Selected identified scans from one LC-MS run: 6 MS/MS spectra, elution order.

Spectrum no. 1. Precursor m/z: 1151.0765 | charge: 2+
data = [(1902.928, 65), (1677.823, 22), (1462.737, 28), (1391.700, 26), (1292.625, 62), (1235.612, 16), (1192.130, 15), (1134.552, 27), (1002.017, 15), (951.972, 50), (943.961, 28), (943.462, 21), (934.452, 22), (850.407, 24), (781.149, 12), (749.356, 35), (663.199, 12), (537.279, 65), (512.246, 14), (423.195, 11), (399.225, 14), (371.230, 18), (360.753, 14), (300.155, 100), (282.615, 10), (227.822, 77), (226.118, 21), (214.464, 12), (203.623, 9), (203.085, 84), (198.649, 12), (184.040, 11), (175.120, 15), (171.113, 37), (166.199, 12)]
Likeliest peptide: VAEVPQGGTAVGTGINTPDGFSAR (very high, 99%)
Share of listed intensity explained: 68%
Backbone bonds with an ion: 13 of 23
Ion assignments: 171.113 (b2), 175.120 (y1), 226.118 (int PQ), 300.155 (b3), 371.230 (a4), 399.225 (b4), 512.246 (int PQGGTA), 537.279 (y5), 749.356 (y7), 850.407 (y8), 943.462 (y20-NH3²⁺), 943.961 (y20-NH3²⁺ 13C), 951.972 (y20²⁺), 1134.552 (y11), 1235.612 (y12), 1292.625 (y13), 1391.700 (y14), 1462.737 (y15), 1677.823 (y18), 1902.928 (y20)

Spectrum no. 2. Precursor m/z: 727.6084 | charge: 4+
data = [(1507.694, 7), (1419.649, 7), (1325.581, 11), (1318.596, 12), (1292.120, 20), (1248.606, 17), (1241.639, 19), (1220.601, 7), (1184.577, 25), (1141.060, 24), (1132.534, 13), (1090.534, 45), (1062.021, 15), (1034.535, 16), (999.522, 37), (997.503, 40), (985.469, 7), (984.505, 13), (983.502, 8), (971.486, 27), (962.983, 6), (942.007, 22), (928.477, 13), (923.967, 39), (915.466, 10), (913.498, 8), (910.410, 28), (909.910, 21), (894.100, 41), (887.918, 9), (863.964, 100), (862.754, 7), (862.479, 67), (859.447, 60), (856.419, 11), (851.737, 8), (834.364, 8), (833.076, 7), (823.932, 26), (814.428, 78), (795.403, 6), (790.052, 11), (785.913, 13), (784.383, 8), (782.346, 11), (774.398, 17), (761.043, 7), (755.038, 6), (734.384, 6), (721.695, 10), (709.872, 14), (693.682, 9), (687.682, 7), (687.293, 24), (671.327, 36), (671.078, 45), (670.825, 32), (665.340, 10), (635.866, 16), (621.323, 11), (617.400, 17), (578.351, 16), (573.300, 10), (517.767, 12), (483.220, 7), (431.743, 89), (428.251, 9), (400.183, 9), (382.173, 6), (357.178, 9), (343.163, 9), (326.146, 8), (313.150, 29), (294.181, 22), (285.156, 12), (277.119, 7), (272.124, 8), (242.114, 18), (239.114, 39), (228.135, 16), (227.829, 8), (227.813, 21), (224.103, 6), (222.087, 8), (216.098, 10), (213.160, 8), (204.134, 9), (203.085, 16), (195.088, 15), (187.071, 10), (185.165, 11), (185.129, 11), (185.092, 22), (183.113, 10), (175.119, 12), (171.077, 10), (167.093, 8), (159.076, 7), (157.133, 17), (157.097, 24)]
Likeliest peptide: AGVPSGASTGEFEAVELRDGDPERYLGK (very high, 99%)
Share of listed intensity explained: 45%
Backbone bonds with an ion: 16 of 27
Ion assignments: 204.134 (y2), 216.098 (int SGA), 224.103 (int PSG-H2O), 228.135 (b3), 242.114 (int PSG), 313.150 (int PSGA), 400.183 (int PSGAS), 431.743 (y7²⁺), 517.767 (y9²⁺), 573.300 (y15³⁺), 665.340 (y17³⁺), 670.825 (y25⁴⁺), 671.078 (y25⁴⁺ 13C), 671.327 (y25⁴⁺ 13C2), 709.872 (y12²⁺), 761.043 (y20³⁺), 774.398 (y13²⁺), 790.052 (y21³⁺), 823.932 (y14²⁺), 859.447 (y15²⁺), 862.479 (y7), 894.100 (y25³⁺), 923.967 (y16²⁺), 997.503 (y17²⁺), 1034.535 (y9), 1062.021 (y18²⁺), 1090.534 (y19²⁺), 1132.534 (y10-NH3), 1141.060 (y20²⁺), 1184.577 (y21²⁺), 1248.606 (y23²⁺), 1292.120 (y24²⁺)

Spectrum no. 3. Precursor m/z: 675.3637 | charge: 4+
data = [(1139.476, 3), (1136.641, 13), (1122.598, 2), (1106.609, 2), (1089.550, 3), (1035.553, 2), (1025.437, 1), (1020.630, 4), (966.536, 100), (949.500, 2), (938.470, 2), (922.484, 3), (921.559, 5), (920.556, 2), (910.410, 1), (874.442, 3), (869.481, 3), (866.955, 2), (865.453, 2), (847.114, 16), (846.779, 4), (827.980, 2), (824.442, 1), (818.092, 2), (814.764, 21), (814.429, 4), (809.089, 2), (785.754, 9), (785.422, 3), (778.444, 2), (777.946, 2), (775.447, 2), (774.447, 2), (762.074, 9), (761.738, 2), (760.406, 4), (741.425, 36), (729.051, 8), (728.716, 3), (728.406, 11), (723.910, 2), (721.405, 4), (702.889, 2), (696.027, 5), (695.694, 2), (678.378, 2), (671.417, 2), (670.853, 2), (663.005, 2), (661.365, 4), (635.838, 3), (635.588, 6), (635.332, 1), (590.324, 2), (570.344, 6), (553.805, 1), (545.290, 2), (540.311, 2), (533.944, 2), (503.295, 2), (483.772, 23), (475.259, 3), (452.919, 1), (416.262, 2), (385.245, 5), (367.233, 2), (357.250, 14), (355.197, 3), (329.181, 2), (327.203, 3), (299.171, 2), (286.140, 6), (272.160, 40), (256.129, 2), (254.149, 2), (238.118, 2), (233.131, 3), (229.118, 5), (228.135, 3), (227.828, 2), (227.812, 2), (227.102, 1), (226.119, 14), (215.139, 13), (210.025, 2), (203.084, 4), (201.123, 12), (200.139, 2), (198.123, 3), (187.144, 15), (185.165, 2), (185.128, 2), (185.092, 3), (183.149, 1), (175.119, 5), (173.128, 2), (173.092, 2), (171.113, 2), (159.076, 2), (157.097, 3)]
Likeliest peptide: DLGIDPEKVNVNGGAIALGHPIGASGAR (high, 90%)
Share of listed intensity explained: 9%
Backbone bonds with an ion: 7 of 27
Ion assignments: 175.119 (y1), 201.123 (a2), 229.118 (b2), 286.140 (b3), 545.290 (y12-NH3²⁺), 553.805 (y12²⁺), 670.853 (parent-H2O⁴⁺), 702.889 (y16²⁺), 728.406 (y8), 922.484 (y10), 949.500 (b9-H2O), 1106.609 (y12)
Another precursor seems to contribute: TLGLPQPVELQR, charge 2, m/z 675.89; its peaks: 215.139 (b2), 272.160 (b3), 385.245 (b4), 416.262 (y3), 741.425 (y6), 869.481 (y7), 966.536 (y8), 1136.641 (y10)

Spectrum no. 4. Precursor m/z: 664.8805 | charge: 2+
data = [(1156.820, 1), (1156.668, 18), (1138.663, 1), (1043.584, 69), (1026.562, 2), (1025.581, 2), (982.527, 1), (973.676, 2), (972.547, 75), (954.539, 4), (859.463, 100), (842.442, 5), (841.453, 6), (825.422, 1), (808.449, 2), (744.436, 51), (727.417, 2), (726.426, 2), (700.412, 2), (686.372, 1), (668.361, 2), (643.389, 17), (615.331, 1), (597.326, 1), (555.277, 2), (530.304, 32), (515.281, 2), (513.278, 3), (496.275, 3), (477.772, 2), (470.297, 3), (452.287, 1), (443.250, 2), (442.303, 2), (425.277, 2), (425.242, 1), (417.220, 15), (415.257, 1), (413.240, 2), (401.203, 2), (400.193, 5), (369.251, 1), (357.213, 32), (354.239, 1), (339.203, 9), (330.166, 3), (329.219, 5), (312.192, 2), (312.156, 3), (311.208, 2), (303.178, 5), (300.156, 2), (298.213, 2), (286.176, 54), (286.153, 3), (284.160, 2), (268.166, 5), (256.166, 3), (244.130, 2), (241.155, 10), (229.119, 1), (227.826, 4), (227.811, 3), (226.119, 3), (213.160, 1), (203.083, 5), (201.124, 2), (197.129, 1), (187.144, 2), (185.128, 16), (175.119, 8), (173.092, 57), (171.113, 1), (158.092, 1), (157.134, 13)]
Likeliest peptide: TALAIDTIINQR (very high, 99%)
Share of listed intensity explained: 91%
Backbone bonds with an ion: 10 of 11
Ion assignments: 157.134 (int AL-CO), 158.092 (y1-NH3), 173.092 (b2), 175.119 (y1), 185.128 (int AL), 201.124 (int ID-CO), 229.119 (int ID), 256.166 (int ALA), 268.166 (b3-H2O), 286.153 (y2-NH3), 286.176 (b3), 298.213 (int LAI), 300.156 (int AID), 303.178 (y2), 312.156 (int IDT-H2O), 329.219 (a4), 330.166 (int IDT), 339.203 (b4-H2O), 357.213 (b4), 369.251 (int ALAI), 400.193 (y3-NH3), 401.203 (int AIDT), 413.240 (int LAID), 417.220 (y3), 442.303 (a5), 443.250 (int IDTI), 452.287 (b5-H2O), 470.297 (b5), 477.772 (y8-H2O²⁺), 513.278 (y4-NH3), 530.304 (y4), 643.389 (y5), 668.361 (b7-H2O), 686.372 (b7), 726.426 (y6-H2O), 727.417 (y6-NH3), 744.436 (y6), 841.453 (y7-H2O), 842.442 (y7-NH3), 859.463 (y7), 954.539 (y8-H2O), 972.547 (y8), 1025.581 (y9-H2O), 1026.562 (y9-NH3), 1043.584 (y9), 1138.663 (y10-H2O), 1156.668 (y10)

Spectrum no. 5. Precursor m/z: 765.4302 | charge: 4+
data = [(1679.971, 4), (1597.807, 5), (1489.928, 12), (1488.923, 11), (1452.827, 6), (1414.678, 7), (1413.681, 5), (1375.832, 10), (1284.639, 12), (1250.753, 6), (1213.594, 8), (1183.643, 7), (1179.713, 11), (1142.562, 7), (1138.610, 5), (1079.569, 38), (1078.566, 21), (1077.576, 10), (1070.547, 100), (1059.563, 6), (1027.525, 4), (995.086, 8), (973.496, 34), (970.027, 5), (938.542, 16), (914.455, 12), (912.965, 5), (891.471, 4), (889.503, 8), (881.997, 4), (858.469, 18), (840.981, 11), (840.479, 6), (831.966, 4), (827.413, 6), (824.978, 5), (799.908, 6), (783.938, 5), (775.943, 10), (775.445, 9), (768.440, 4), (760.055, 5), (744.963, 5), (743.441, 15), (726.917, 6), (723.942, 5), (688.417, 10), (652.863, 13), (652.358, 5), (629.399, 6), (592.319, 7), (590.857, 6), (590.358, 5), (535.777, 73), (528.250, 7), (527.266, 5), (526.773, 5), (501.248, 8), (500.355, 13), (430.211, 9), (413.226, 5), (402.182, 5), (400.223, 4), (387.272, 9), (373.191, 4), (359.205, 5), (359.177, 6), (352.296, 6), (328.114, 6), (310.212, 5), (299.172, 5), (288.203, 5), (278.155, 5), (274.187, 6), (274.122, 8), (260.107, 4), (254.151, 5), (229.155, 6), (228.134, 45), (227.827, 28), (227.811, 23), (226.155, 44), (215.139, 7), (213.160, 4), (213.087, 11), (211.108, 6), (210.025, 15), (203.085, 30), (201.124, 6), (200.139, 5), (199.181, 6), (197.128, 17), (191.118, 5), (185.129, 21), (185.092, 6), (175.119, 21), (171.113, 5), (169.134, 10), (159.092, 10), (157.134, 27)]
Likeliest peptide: VQMAAPTLDKLRELIPVLPDDNELLVR (very high, 99%)
Share of listed intensity explained: 41%
Backbone bonds with an ion: 16 of 26
Ion assignments: 175.119 (y1), 200.139 (a2), 211.108 (b2-NH3), 228.134 (b2), 274.122 (int MAA), 274.187 (y2), 310.212 (int IPV), 328.114 (int PDD), 359.177 (b3), 387.272 (y3), 402.182 (int QMAA), 430.211 (b4), 500.355 (y4), 501.248 (b5), 526.773 (y9-H2O²⁺), 527.266 (y9-NH3²⁺), 535.777 (y9²⁺), 592.319 (y10²⁺), 629.399 (y5), 743.441 (y6), 783.938 (b14²⁺), 831.966 (b15-NH3²⁺), 840.479 (b15²⁺), 840.981 (b15²⁺ 13C), 858.469 (y7), 938.542 (b17²⁺), 973.496 (y8), 995.086 (b18²⁺), 1070.547 (y9)
Another precursor seems to contribute: AILTANLALEAADLSWLDTHR, charge 3, m/z 765.41; its peaks: 185.129 (b2), 413.226 (y3), 528.250 (y4), 827.413 (y6), 1142.562 (y9), 1213.594 (y10), 1284.639 (y11), 1413.681 (y12), 1597.807 (y14)

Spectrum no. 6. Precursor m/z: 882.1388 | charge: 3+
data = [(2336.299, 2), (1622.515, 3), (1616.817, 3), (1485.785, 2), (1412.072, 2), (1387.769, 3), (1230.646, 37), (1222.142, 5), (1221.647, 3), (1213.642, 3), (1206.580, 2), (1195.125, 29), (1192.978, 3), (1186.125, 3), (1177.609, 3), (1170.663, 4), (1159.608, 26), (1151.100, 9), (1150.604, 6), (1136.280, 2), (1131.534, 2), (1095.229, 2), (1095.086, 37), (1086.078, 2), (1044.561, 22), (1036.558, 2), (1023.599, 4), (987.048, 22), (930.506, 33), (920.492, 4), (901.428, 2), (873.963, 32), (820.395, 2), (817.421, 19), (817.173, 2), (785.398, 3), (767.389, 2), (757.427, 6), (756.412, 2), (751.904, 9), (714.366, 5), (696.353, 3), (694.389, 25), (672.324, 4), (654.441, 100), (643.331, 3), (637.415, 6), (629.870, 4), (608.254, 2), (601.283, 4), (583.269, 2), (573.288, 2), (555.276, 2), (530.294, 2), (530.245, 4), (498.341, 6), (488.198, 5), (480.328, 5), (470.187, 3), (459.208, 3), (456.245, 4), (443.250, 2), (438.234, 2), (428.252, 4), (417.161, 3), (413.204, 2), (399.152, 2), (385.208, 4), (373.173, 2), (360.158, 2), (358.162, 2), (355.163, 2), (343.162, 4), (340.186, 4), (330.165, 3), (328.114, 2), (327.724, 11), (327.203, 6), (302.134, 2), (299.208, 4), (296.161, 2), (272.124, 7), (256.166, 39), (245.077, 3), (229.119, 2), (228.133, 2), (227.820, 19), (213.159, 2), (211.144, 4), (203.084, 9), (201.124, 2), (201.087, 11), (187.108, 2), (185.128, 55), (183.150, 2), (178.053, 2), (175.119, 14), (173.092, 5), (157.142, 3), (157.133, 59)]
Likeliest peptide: ALAAETDILLMDEAFSALDPLIRR (very high, 99%)
Share of listed intensity explained: 83%
Backbone bonds with an ion: 14 of 23
Ion assignments: 157.133 (a2), 173.092 (int AE-CO), 175.119 (y1), 183.150 (int PL-CO), 185.128 (b2), 201.087 (int AE), 201.124 (int DI-CO), 211.144 (int PL), 229.119 (int DI), 245.077 (int DE), 256.166 (b3), 272.124 (int AAE), 299.208 (a4), 302.134 (int AET), 327.203 (b4), 327.724 (y5²⁺), 330.165 (int TDI), 360.158 (int LMD), 373.173 (int AAET), 385.208 (int LAAE), 417.161 (int AETD), 428.252 (a5), 438.234 (b5-H2O), 443.250 (int TDIL), 456.245 (b5), 459.208 (int ETDI), 480.328 (int PLIR), 629.870 (y11²⁺), 637.415 (y5-NH3), 654.441 (y5), 672.324 (b7), 694.389 (y12²⁺), 751.904 (y13²⁺), 767.389 (b8-H2O), 785.398 (b8), 817.421 (y14²⁺), 873.963 (y15²⁺), 930.506 (y16²⁺), 987.048 (y17²⁺), 1023.599 (y9-NH3), 1044.561 (y18²⁺), 1086.078 (y19-H2O²⁺), 1095.086 (y19²⁺), 1150.604 (y20-H2O²⁺), 1151.100 (y20-NH3²⁺), 1159.608 (y20²⁺), 1170.663 (y10-NH3), 1186.125 (y21-H2O²⁺), 1195.125 (y21²⁺), 1221.647 (y22-H2O²⁺), 1222.142 (y22-H2O²⁺ 13C), 1230.646 (y22²⁺), 1387.769 (y12), 1616.817 (y14-NH3)

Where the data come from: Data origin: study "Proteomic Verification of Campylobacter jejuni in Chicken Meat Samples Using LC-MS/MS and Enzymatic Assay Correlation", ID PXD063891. The sample: material: bacterial colonies isolated from retail chicken meat; medium: selective agar, microaerobic, 37 °C; extract: whole-cell lysate, in-gel trypsin digest. Protein cleavage by trypsin. The spectra were recorded on Orbitrap Exploris 240.